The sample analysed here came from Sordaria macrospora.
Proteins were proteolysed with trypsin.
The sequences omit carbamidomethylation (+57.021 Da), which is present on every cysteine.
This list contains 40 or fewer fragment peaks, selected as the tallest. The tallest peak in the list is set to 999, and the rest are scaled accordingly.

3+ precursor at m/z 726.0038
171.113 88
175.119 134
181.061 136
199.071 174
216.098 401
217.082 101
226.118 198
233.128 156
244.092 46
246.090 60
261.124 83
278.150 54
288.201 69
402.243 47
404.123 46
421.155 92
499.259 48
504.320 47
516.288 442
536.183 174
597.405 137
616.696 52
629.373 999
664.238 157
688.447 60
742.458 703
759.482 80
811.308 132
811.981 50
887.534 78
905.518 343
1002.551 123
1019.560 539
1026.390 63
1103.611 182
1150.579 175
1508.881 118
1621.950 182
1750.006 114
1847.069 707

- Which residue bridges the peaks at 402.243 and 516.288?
  The match is asparagine (N): gap 114.045, residue mass 114.043.

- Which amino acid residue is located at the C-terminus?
  R = arginine.

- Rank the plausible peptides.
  {"SQPYCDQFMNYLLNNLR": 0.99}

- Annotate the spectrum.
  629.373 y5+
742.458 y6+
1019.560 y8+
516.288 y4+
216.098 b2+
905.518 y7+
226.118 QP internal
536.183 PYCD internal
199.071 b2-NH3+
664.238 PYCDQ internal
233.128 PY-CO internal
175.119 y1+
811.308 PYCDQF internal
1002.551 y8-NH3+
421.155 PYC internal
261.124 PY internal
288.201 y2+
1026.390 b8+
246.090 MN internal
499.259 y4-NH3+
402.243 y3+
404.123 CDQ internal
244.092 DQ internal
Probable second peptide in the scan: VAFPQWGPTTTGGNASQVTDGAAAILLMK [z=4] - b2+ 171.113, y2+ 278.150, y4+ 504.320, y7+ 759.482, y9+ 887.534, y11+ 1103.611